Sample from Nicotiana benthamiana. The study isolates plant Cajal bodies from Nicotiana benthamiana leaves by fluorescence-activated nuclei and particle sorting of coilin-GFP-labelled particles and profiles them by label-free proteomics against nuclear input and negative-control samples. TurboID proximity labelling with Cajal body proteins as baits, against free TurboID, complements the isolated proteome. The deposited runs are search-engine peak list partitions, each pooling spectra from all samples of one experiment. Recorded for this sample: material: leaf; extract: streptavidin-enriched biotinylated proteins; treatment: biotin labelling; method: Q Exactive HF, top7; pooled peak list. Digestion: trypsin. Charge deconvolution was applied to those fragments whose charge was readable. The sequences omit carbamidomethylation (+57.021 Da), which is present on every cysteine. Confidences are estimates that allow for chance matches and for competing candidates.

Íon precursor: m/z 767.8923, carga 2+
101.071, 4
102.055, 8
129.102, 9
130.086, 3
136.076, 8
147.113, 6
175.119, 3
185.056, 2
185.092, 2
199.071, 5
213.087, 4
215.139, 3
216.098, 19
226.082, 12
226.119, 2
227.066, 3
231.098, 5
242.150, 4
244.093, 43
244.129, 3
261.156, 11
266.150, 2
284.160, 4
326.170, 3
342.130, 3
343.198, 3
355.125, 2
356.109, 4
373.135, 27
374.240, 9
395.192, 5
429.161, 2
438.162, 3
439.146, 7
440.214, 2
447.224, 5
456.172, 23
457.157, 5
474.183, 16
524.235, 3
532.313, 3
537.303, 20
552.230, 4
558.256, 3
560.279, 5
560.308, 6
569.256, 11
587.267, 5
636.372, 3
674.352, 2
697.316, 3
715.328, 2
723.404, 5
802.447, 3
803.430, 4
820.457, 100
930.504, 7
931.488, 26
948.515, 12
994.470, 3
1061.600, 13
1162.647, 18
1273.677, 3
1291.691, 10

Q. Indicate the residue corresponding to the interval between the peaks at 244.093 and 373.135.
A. That is a gap of 129.042, so it matches glutamate (E) (residue mass 129.043).

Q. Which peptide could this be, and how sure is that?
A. NEETLQPSVYLNK
Match confidence: confident

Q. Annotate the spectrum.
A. [(820.457, "y7"), (244.093, "b2"), (373.135, "b3"), (931.488, "y8-17"), (456.172, "b4-18"), (537.303, "y4"), (216.098, "a2"), (1162.647, "y10"), (474.183, "b4"), (1061.600, "y9"), (226.082, "b2-18"), (948.515, "y8"), (261.156, "y2"), (569.256, "b5-18"), (1291.691, "y11"), (374.240, "y3"), (129.102, "y1-18"), (136.076, "imm(Y)"), (102.055, "imm(E)"), (930.504, "y8-18"), (560.308, "internal PSVYL"), (147.113, "y1"), (457.157, "b4-17"), (447.224, "internal PSVY"), (587.267, "b5"), (231.098, "internal ET"), (723.404, "y6"), (242.150, "internal LQ"), (803.430, "y7-17"), (356.109, "b3-17"), (284.160, "internal PSV"), (101.071, "imm(Q)"), (213.087, "internal ET-18"), (227.066, "b2-17"), (636.372, "y5"), (215.139, "internal TL"), (1273.677, "y11-18"), (130.086, "y1-17"), (343.198, "internal TLQ"), (244.129, "y2-17"), (802.447, "y7-18"), (697.316, "b6-18"), (355.125, "b3-18"), (185.092, "internal PS"), (674.352, "internal PSVYLN"), (226.119, "internal QP"), (715.328, "b6"), (266.150, "internal PSV-18")]